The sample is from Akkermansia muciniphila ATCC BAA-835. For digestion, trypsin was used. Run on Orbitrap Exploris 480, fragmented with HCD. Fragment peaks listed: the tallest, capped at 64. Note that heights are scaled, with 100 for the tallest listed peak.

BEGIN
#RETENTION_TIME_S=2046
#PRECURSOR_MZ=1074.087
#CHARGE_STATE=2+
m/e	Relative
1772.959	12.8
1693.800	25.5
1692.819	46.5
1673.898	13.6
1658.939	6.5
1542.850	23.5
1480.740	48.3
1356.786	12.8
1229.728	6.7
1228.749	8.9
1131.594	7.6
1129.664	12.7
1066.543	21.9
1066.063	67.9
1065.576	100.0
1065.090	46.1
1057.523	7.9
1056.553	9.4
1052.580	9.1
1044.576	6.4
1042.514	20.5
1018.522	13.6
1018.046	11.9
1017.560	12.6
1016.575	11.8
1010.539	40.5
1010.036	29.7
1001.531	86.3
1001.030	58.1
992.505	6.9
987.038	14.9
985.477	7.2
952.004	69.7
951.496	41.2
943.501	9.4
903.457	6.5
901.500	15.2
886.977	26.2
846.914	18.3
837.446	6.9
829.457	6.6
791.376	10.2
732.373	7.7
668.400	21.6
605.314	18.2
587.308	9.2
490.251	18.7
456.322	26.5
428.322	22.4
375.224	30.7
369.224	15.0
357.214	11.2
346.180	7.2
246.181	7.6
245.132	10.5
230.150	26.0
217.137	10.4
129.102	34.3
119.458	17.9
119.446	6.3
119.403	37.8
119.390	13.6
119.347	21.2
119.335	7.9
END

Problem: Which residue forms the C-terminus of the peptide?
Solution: It is lysine (K).

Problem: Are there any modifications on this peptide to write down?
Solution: No, none.

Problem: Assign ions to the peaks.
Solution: y2 +VK at 246.181, y3 +E at 375.224, y4 +D at 490.251, y6 +LE at 732.373, y8 +KR at 1016.575, y9 +L at 1129.664, y10 +V at 1228.749, y11 +Q at 1356.786, y13 +GE at 1542.850, y14 +M at 1673.898, y14^2+ at 837.446, y15^2+ +K at 901.500, y16^2+ +T at 952.004, y17^2+ +M at 1017.560, b2 +IM at 245.132, b3 +T at 346.180, b5 +KM at 605.314, b7 +GE at 791.376, b9 +QV at 1018.522, b10 +L at 1131.594, b14^2+ at 829.457, b15 +D at 1772.959, b15^2+ at 886.977, b16^2+ +E at 951.496, b17^2+ +V at 1001.030, y1-H2O at 129.102, y3-H2O at 357.214, y16-NH3^2+ at 943.501, b5-H2O at 587.308, b17-NH3^2+ at 992.505, a2 at 217.137, parent-H2O^2+ at 1065.090, parent-NH3^2+ at 1065.576, int(TK) at 230.150, b17^2+ isotope at 1001.531

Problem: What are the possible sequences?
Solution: IMTKMGEQVLKRLEDEVK
Conf.: 99%
Likely co-fragmented peptide: KITIPDPNNIGPMTTWPPR (2+), giving y3 at 369.224, b4 at 456.322, b6 at 668.400, y9 at 1042.514, y13 at 1480.740, y15 at 1692.819